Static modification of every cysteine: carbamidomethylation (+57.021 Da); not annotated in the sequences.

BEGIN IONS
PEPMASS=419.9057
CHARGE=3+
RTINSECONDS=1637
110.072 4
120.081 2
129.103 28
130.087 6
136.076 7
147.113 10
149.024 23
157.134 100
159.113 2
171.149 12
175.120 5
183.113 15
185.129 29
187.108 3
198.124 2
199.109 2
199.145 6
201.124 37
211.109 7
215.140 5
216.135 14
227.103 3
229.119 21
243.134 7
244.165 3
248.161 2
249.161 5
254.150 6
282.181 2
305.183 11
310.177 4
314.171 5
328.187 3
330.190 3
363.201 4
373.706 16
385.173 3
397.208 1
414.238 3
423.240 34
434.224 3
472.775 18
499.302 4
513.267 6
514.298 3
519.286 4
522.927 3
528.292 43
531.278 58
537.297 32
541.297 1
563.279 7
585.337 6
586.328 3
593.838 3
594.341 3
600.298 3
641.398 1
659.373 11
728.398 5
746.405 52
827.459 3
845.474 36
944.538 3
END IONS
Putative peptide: AIEVVSKPEGTK
Certainty: 99%
Theoretical neutral mass: 1256.6976 Da; Precursor error: -1.9 ppm; Share of listed intensity explained: 85%; Bonds covered: 11 of 11; Protein: Oncostatin-M-specific receptor subunit beta (OSMR, Q99650); Protein positions: 806-817; Protein's organism: Homo sapiens; Precursor neutral mass: 1256.695 Da; Order not fixed by the main ion series: none
Annotation: y1-H2O 129.103, y1-NH3 130.087, y1 147.113, a2 157.134, int(VS-CO) 159.113, int(VV-CO) 171.149, b2 185.129, int(VS) 187.108, int(SK-H2O) 198.124, int(PE-CO) 199.109, int(VV) 199.145, int(EV-CO) 201.124, int(EV-H2O) 211.109, int(IE-CO) 215.140, int(SK) 216.135, int(PE) 227.103, int(EV) 229.119, int(IE) 243.134, y2 248.161, y3 305.183, int(EVV-H2O) 310.177, b3 314.171, int(EVV) 328.187, y6^2+ 330.190, y7^2+ 373.706, int(PEGT) 385.173, y8^2+ 423.240, y4 434.224, y9^2+ 472.775, y5-H2O 513.267, y10-H2O^2+ 528.292, y5 531.278, y10^2+ 537.297, y11^2+ 593.838, y11^2+ isotope 594.341, y6 659.373, y7-H2O 728.398, y7 746.405, y8-H2O 827.459, y8 845.474, y9 944.538

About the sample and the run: The biological source of the sample is Homo sapiens. Fragmentation method: HCD.